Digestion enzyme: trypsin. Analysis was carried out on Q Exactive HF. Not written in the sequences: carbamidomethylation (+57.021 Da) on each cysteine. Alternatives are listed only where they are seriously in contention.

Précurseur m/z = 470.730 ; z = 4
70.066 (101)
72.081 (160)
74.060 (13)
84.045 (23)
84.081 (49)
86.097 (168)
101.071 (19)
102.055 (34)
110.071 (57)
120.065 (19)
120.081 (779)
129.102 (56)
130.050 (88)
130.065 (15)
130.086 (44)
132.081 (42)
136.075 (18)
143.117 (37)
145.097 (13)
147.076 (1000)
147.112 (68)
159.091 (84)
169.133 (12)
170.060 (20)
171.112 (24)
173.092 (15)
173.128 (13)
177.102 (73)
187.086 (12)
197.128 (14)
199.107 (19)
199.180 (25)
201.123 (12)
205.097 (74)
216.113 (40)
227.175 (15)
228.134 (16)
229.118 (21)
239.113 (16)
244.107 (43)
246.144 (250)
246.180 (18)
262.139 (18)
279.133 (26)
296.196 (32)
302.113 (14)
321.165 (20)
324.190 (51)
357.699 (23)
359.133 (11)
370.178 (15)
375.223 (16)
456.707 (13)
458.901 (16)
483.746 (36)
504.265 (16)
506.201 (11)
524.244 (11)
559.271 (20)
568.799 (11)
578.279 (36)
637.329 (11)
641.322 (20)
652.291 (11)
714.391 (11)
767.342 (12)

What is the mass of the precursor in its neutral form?
1878.891 Da, found by subtracting 1.00728 from the m/z and multiplying the difference by 4.

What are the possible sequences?
1. FGWDTHGLPVEHEIDK | 99%

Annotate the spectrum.
70.066 = imm. P, 72.081 = imm. V, 74.060 = y(1)++, 84.045 = imm. E-H2O, 84.081 = imm. K-NH3, 86.097 = imm. L/I, 102.055 = imm. E, 110.071 = imm. H, 120.081 = imm. F, 129.102 = y(1)-H2O+, 130.086 = y(1)-NH3+, 143.117 = int. GL-CO, 147.112 = y(1)+, 159.091 = imm. W, 169.133 = int. PV-CO, 171.112 = int. GL, 177.102 = a(2)+, 187.086 = b(2)-H2O+, 197.128 = int. PV, 201.123 = int. VE-CO, 205.097 = b(2)+, 216.113 = int. GW-CO, 229.118 = int. VE, 239.113 = int. TH, 244.107 = int. GW, 262.139 = y(2)+, 302.113 = int. WD, 321.165 = y(5)++, 359.133 = int. GWD, 375.223 = y(3)+, 458.901 = y(12)+++, 483.746 = y(8)++, 504.265 = y(4)+, 506.201 = b(4)+, 559.271 = y(14)+++, 568.799 = y(10)++, 578.279 = y(15)+++, 637.329 = y(11)++, 641.322 = y(5)+

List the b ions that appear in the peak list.
b2 and b4.